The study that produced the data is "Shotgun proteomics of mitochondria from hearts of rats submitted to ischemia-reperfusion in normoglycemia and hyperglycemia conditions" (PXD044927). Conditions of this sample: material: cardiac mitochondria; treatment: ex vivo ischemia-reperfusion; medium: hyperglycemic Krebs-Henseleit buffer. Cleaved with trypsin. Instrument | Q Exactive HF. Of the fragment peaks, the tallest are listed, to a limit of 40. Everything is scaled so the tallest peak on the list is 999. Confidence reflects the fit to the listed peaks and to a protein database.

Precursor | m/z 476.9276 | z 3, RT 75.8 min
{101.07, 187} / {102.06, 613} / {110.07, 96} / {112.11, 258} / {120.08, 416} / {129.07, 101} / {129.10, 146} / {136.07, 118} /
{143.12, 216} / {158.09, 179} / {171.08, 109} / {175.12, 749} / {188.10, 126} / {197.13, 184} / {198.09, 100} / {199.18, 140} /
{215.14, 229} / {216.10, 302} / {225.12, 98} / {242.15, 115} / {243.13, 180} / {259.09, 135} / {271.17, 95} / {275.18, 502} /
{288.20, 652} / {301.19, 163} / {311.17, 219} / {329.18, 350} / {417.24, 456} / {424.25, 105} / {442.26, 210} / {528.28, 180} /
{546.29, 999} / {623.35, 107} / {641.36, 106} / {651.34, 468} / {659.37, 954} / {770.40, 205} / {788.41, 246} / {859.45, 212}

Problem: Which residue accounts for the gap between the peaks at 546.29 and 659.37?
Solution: Gap 113.08: leucine or isoleucine (L/I), residue mass 113.08.

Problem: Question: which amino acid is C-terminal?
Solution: Arginine, symbol R.

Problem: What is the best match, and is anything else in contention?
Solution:
1) NTLLQAELEELR (99%)

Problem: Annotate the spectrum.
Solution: y1+ at 175.12, y2+ at 288.20, y3+ at 417.24, y4+ at 546.29, y5+ at 659.37, y6+ at 788.41, y7+ at 859.45, b2+ at 216.10, b3+ at 329.18, b4+ at 442.26, b6+ at 641.36, b7+ at 770.40, y1-NH3+ at 158.09, y2-NH3+ at 271.17, y4-H2O+ at 528.28, b2-H2O+ at 198.09, b3-H2O+ at 311.17, b4-H2O+ at 424.25, b6-H2O+ at 623.35, a2+ at 188.10, a3+ at 301.19, internal-TL-H2O at 197.13, internal-TL at 215.14, internal-EL-H2O at 225.12, internal-LQ at 242.15, internal-EL at 243.13, internal-EE at 259.09, imm(Q) at 101.07, imm(E) at 102.06

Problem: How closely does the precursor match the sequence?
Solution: Using the theoretical m/z of 476.9279, one obtains an error of -0.7 ppm.